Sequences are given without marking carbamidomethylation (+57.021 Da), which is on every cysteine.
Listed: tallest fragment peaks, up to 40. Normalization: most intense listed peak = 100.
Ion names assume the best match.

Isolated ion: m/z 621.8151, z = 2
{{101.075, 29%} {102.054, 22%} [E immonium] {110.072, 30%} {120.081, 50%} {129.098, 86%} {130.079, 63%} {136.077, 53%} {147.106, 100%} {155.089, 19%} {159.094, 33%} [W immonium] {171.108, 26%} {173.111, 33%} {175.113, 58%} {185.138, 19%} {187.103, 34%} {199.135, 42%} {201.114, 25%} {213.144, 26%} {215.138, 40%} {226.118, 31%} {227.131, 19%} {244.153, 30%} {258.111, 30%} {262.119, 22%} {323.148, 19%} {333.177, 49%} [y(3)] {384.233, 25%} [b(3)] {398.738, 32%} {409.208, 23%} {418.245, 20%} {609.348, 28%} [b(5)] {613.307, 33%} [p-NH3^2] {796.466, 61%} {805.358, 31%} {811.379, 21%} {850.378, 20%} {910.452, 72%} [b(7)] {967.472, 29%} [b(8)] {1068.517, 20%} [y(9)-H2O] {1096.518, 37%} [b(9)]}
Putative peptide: RLNPQWDGEK (confidence 0.99)
Calculated mass: 1241.6153 Da; Intensity explained: 24%; Bonds covered: 5 of 9; Source protein: Lactoperoxidase (LPO, P22079); Residues: 399-408; Species: Homo sapiens

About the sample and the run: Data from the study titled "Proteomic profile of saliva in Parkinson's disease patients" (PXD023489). Species: Homo sapiens. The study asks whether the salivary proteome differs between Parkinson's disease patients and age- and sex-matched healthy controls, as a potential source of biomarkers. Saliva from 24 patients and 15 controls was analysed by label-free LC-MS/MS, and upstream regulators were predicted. Experimental condition: material: saliva. The digesting enzyme was trypsin. Instrument: Q Exactive.